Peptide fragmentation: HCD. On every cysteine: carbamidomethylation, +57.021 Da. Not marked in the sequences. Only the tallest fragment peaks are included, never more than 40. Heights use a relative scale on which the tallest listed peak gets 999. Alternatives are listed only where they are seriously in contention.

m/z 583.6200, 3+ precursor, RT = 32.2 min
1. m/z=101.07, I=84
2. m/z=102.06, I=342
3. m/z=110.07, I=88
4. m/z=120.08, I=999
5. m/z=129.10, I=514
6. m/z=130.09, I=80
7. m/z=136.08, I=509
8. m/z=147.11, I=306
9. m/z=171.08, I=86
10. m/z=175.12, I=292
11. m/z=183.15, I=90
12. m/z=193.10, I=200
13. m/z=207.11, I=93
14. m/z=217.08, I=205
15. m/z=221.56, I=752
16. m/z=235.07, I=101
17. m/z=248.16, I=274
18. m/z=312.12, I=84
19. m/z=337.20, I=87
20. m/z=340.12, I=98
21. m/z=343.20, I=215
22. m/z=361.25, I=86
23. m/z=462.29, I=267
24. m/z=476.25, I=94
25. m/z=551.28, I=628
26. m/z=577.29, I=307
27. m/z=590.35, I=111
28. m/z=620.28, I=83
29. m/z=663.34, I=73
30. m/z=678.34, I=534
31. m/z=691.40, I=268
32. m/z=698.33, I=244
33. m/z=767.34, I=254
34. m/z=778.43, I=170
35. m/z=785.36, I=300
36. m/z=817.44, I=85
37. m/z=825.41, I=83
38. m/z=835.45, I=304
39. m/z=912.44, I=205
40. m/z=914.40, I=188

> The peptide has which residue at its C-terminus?
K = lysine.

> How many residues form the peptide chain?
It has 16 residues.

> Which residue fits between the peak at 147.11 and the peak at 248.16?
The gap equals 101.05 and corresponds to threonine (T), which has a residue mass of 101.05.

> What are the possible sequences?
- FSRYSGSEGSTQTLTK (confidence 99%)

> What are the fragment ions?
- imm. Q, 101.07
- imm. E, 102.06
- imm. F, 120.08
- y1-H2O, 129.10
- y1-NH3, 130.09
- imm. Y, 136.08
- y1, 147.11
- a2, 207.11
- int. SE, 217.08
- y2, 248.16
- y6-H2O 2+, 337.20
- int. QTL, 343.20
- y3, 361.25
- y4, 462.29
- y5, 590.35
- y6, 691.40
- b6, 698.33
- b7-H2O, 767.34
- y7, 778.43
- b7, 785.36
- y8-H2O, 817.44
- y8, 835.45
- b8, 914.40

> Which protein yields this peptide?
Protein S100-P (S100P, P25815), residues 15 to 30.